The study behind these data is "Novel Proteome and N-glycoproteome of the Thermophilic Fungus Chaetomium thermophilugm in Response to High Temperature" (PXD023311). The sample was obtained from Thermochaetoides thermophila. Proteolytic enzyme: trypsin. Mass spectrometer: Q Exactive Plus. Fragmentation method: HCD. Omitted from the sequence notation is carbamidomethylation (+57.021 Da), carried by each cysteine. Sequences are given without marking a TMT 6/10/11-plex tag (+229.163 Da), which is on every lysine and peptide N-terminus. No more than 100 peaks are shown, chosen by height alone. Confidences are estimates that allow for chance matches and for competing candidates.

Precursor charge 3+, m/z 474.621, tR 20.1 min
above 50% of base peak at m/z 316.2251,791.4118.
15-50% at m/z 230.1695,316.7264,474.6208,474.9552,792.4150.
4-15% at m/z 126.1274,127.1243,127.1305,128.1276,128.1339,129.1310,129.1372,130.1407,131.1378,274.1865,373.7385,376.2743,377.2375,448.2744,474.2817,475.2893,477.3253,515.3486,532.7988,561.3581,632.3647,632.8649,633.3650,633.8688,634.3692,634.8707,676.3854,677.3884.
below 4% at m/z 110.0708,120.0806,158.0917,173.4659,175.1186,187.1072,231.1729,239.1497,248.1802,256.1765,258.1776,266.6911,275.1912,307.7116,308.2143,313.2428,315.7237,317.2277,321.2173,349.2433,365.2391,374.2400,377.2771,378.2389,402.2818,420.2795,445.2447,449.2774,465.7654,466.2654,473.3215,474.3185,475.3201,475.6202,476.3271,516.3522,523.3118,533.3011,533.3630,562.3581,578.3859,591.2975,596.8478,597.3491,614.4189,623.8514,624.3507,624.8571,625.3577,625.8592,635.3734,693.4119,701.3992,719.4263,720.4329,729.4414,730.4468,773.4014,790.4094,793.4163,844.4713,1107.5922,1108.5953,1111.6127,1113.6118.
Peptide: FALDDVRK
P(correct): 0.99
Monoisotopic mass: 1420.8444 Da
Protein match: RNA-binding protein VTS1 (CTHT_0027430, G0S749)
Residues: 401-408
Protein's organism: Chaetomium thermophilum
Precursor neutral mass: 1420.841 Da
Stretches of unproven order: none
Peak annotations: {"376.2743": "y1+", "266.6911": "y2++", "316.2251": "y3++", "373.7385": "y4++", "523.3118": "y7++", "377.2375": "b1+", "448.2744": "b2+", "561.3581": "b3+", "676.3854": "b4+", "791.4118": "b5+", "515.3486": "y2-NH3+", "258.1776": "y2-NH3++", "614.4189": "y3-NH3+", "307.7116": "y3-NH3++", "729.4414": "y4-NH3+", "844.4713": "y5-NH3+", "773.4014": "b5-H2O+", "349.2433": "a1+", "420.2795": "a2+", "533.3630": "a3+", "474.6208": "prec+++", "256.1765": "int. VR", "120.0806": "imm F", "230.1695": "tag ion", "126.1274": "tag reporter", "127.1243": "tag reporter", "127.1305": "tag reporter", "128.1276": "tag reporter", "128.1339": "tag reporter", "129.1310": "tag reporter", "129.1372": "tag reporter", "130.1407": "tag reporter", "131.1378": "tag reporter", "231.1729": "tag ion isotope", "308.2143": "y3-NH3++ isotope", "316.7264": "y3++ isotope", "317.2277": "y3++ 2nd isotope", "374.2400": "y4++ isotope", "377.2771": "y1+ isotope", "378.2389": "b1+ isotope", "449.2774": "b2+ isotope", "474.9552": "prec+++ isotope", "475.2893": "prec+++ 2nd isotope", "475.6202": "prec+++ 3rd isotope", "516.3522": "y2-NH3+ isotope", "562.3581": "b3+ isotope", "677.3884": "b4+ isotope", "792.4150": "b5+ isotope", "793.4163": "b5+ 2nd isotope"}